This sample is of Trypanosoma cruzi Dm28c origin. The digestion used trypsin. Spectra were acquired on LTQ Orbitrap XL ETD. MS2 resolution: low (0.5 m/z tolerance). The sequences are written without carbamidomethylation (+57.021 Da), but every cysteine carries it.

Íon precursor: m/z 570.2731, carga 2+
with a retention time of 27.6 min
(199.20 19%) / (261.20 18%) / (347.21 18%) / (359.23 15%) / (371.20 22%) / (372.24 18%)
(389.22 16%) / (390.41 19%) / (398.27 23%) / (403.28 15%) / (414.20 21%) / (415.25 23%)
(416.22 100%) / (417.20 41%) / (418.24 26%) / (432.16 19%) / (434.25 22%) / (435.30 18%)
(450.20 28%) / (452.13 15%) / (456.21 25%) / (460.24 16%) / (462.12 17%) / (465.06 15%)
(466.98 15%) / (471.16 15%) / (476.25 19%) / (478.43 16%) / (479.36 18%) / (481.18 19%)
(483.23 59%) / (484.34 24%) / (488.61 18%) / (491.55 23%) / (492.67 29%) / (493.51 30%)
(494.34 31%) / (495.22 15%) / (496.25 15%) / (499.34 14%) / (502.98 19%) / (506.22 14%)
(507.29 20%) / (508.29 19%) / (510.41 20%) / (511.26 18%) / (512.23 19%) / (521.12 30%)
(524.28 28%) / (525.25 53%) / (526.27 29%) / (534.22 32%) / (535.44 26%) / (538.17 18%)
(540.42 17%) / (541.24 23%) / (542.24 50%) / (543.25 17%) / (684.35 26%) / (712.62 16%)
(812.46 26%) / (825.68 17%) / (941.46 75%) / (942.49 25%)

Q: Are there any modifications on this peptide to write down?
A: None to report.

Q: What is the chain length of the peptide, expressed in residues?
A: The peptide has 9 residues.

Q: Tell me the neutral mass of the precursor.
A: 1138.532 Da, which is the difference m/z − 1.00728 multiplied by 2.

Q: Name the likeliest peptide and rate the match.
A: VVEQYMENK
How sure: 0.99
Could also be: none

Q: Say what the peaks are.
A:
- b2, 199.20
- y2, 261.20
- y3, 390.41
- b4, 456.21
- y4 or y8^2+, 521.12
- y5, 684.35
- y6, 812.46
- y7, 941.46
- y7 M+1, 942.49

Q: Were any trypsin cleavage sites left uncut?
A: Missed cleavages: none.